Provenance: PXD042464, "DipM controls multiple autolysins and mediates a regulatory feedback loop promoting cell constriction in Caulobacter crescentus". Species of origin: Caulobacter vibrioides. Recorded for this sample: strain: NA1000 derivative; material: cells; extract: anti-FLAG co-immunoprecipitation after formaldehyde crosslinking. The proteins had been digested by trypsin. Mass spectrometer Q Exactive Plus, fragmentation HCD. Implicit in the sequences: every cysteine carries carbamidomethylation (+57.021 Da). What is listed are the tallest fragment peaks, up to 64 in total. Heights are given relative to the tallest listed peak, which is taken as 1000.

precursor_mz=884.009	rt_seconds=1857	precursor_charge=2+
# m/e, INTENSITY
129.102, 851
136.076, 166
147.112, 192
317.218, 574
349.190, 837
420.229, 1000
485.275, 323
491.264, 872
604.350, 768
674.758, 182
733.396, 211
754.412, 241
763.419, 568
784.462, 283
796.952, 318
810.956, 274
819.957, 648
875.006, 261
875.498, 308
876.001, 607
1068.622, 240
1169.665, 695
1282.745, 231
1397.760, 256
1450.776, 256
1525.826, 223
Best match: KLQDLTGARPQLEGLK (almost certain)
Formula: C77H135N23O24; Calculated mass: 1766.0050 Da; Bond coverage: 10 of 15; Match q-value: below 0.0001; Observed mass: 1766.003 Da; Stretches of unproven order: G7-R9, P10-E13
Peaks accounted for:
- 147.112: y1+ +K
- 317.218: y3+ +GL
- 784.462: y7+
- 1068.622: y10+ +GAR
- 1169.665: y11+ +T
- 1282.745: y12+ +L
- 1397.760: y13+ +D
- 1525.826: y14+ +Q
- 763.419: y14++
- 819.957: y15++ +L
- 485.275: b4+
- 1450.776: b13+
- 754.412: b14++ +G
- 810.956: b15++ +L
- 129.102: y1-H2O+
- 875.006: parent-H2O++
- 875.498: parent-NH3++
- 876.001: parent-NH3++ M+1